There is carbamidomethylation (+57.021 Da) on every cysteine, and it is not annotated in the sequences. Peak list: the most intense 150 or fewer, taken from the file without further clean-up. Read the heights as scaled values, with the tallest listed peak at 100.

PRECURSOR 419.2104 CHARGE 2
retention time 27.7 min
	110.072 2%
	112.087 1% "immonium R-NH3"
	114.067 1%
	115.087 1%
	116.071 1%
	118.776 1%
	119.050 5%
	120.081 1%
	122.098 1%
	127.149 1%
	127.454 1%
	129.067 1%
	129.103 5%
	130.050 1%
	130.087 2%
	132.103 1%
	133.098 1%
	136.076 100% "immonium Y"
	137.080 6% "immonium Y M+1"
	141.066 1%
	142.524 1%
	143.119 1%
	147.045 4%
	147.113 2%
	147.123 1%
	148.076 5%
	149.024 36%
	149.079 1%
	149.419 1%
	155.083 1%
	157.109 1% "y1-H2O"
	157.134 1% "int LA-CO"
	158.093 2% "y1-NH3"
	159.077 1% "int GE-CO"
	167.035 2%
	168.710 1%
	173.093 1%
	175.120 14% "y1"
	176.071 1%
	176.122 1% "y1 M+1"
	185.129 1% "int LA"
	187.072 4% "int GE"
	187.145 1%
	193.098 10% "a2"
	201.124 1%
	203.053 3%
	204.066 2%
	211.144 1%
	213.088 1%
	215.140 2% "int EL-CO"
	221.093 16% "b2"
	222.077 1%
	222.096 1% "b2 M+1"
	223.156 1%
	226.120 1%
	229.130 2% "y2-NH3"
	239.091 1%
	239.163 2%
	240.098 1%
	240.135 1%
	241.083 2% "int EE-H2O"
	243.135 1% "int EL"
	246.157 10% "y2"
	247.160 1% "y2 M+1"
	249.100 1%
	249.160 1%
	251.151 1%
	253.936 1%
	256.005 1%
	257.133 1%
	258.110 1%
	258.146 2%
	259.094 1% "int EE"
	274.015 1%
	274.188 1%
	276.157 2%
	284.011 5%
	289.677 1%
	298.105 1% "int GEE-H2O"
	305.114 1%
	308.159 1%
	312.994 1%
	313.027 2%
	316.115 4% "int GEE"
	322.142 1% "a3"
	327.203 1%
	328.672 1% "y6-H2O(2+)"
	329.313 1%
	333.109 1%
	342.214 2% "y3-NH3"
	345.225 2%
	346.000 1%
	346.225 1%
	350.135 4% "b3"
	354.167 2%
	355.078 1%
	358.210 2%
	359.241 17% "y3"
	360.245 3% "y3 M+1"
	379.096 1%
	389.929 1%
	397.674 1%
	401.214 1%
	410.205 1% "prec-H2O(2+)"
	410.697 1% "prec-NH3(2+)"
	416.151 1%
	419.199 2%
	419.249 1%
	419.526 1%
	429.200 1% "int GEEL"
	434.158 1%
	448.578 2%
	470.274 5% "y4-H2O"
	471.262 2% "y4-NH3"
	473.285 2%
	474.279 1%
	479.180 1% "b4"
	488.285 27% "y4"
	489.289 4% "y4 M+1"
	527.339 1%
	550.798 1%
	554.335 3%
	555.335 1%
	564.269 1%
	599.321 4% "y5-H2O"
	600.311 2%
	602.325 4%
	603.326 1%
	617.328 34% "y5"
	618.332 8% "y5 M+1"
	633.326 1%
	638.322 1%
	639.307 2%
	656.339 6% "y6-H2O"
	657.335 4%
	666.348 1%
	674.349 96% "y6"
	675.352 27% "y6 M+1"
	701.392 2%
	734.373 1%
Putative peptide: YGEELAR
Est. probability: 99%
Formula: C36H56N10O13
Calculated monoisotopic mass: 836.4028 Da
Error: +4.1 ppm
Explained intensity: 75%
Bonds covered: 6 of 6
Source protein: Zinc finger C3H1 domain-containing protein (ZFC3H1, O60293)
Organism: Homo sapiens
Measured neutral mass: 836.406 Da

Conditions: The sample analysed here came from Homo sapiens. The digest was prepared with trypsin. For these spectra the fragmentation method was HCD.